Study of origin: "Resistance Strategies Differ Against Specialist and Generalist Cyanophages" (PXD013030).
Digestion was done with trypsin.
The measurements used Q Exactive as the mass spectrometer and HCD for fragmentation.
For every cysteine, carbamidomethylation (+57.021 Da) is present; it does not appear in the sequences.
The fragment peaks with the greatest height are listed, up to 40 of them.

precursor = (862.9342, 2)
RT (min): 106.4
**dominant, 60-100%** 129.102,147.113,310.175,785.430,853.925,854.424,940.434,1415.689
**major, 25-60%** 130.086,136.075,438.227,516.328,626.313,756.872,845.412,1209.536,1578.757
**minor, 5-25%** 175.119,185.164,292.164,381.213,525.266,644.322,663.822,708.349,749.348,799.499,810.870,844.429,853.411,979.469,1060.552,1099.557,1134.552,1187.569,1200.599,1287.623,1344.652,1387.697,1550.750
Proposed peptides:
* LVFRPGDANETSGAYK 99%
Modifications: none; Molecular formula: C76H117N21O25; Explained intensity: 80%; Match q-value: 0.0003; Measured neutral mass: 1723.854 Da; Peptide ends: one end was not made by the enzyme
Interpreted peaks:
147.113: y1
310.175: y2
381.213: y3
525.266: y5
626.313: y6
940.434: y9
1209.536: y12
516.328: b4
785.430: b7
1099.557: b10
1200.599: b11
1287.623: b12
644.322: b12++
1344.652: b13
1415.689: b14
708.349: b14++
1578.757: b15
129.102: y1-H2O
130.086: y1-NH3
292.164: y2-H2O
663.822: b13-H2O++
185.164: a2
1387.697: a14
1550.750: a15
853.925: prec-H2O++
854.424: prec-NH3++
136.075: imm. Y